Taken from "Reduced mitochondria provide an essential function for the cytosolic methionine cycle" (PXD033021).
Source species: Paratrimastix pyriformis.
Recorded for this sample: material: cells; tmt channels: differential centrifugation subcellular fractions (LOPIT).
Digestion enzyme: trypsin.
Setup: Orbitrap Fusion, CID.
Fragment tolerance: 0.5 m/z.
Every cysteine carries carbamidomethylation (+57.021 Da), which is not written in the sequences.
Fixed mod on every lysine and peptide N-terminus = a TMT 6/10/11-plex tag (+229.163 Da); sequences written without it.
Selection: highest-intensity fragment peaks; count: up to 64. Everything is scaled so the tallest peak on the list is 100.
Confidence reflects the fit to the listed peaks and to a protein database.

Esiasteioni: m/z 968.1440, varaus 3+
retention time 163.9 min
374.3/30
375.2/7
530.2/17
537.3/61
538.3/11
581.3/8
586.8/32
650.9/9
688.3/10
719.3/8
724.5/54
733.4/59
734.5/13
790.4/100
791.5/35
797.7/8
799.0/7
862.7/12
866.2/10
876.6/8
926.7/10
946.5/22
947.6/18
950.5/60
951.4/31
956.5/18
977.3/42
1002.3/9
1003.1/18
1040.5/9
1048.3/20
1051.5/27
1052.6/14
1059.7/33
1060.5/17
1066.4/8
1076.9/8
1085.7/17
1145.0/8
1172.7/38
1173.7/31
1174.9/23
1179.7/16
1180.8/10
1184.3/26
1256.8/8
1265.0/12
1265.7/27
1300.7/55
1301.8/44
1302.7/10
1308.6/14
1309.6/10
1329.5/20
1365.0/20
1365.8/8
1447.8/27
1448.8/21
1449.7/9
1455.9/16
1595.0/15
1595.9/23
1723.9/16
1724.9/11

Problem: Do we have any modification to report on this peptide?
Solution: Nope.

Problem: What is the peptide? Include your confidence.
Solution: EITDEELLQFFEQTCGPVYQAR [very high, 99%]

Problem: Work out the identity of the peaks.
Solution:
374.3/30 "y3"
375.2/7 "y3 M+1"
530.2/17 "?"
537.3/61 "y4"
538.3/11 "y4 M+1"
581.3/8 "?"
586.8/32 "?"
650.9/9 "b9 2+"
688.3/10 "b4"
719.3/8 "?"
724.5/54 "b10 2+"
733.4/59 "y6"
734.5/13 "y6 M+1"
790.4/100 "y7"
791.5/35 "y7 M+1"
797.7/8 "?"
799.0/7 "?"
862.7/12 "b12 2+"
866.2/10 "y14 2+"
876.6/8 "?"
926.7/10 "b13 2+"
946.5/22 "b6"
947.6/18 "?"
950.5/60 "y8"
951.4/31 "y8 M+1"
956.5/18 "?"
977.3/42 "b14 2+"
1002.3/9 "?"
1003.1/18 "?"
1040.5/9 "?"
1048.3/20 "?"
1051.5/27 "y9"
1052.6/14 "y9 M+1"
1059.7/33 "b7"
1060.5/17 "b7 M+1"
1066.4/8 "?"
1076.9/8 "?"
1085.7/17 "b16 2+"
1145.0/8 "?"
1172.7/38 "b8"
1173.7/31 "b8 M+1"
1174.9/23 "?"
1179.7/16 "y10"
1180.8/10 "y10 M+1"
1184.3/26 "?"
1256.8/8 "?"
1265.0/12 "b19 2+"
1265.7/27 "?"
1300.7/55 "b9"
1301.8/44 "b9 M+1"
1302.7/10 "?"
1308.6/14 "y11"
1309.6/10 "y11 M+1"
1329.5/20 "b20 2+"
1365.0/20 "b21 2+"
1365.8/8 "?"
1447.8/27 "b10"
1448.8/21 "b10 M+1"
1449.7/9 "?"
1455.9/16 "?"
1595.0/15 "b11"
1595.9/23 "?"
1723.9/16 "b12"
1724.9/11 "b12 M+1"